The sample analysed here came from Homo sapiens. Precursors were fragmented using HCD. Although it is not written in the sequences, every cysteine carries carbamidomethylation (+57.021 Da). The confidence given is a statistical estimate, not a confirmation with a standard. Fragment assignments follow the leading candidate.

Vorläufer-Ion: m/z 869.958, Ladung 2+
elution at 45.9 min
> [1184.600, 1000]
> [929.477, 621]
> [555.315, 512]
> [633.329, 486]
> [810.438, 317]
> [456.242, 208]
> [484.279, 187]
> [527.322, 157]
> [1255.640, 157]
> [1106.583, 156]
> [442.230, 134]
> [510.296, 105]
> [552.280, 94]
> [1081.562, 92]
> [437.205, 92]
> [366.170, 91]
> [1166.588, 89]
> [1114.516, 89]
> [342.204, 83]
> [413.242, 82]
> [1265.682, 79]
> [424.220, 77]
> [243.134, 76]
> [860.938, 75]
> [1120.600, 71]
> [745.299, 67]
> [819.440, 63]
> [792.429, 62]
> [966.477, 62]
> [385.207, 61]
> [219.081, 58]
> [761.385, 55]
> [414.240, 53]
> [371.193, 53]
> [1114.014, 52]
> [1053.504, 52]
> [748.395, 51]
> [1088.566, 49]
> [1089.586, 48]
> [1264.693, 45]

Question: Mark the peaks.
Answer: 366.170 -> y3 +M[+15.9949]SL, 437.205 -> y4 +A, 633.329 -> y6 +PV, 761.385 -> y7 +Q, 929.477 -> y9 +PA, 1184.600 -> y12 +PGT, 1255.640 -> y13 +A, 243.134 -> b2 +LE, 342.204 -> b3 +V, 413.242 -> b4 +A, 484.279 -> b5 +A, 555.315 -> b6 +A, 810.438 -> b9 +PGT, 1106.583 -> b12 +PAQ, 1120.600 -> y12-CH4SO, 1166.588 -> y12-H2O, 792.429 -> b9-H2O, 1088.566 -> b12-H2O, 527.322 -> a6, 219.081 -> int. AM[+15.9949], 371.193 -> int. EVAA, 424.220 -> int. PGTPA, 552.280 -> int. PGTPAQ

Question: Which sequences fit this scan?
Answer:
  LEVAAAPGTPAQPVAM[+15.9949]SL | almost certain, 99%

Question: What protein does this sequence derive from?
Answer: COMM domain-containing protein 4 (COMMD4, Q9H0A8), residues 159 to 176.

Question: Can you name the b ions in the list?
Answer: b2, b3, b4, b5, b6, b9 and b12.

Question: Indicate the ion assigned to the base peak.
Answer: The signal at m/z 1184.600 corresponds to y12, namely the last 12 residues (PGTPAQPVAMSL), charge 1+.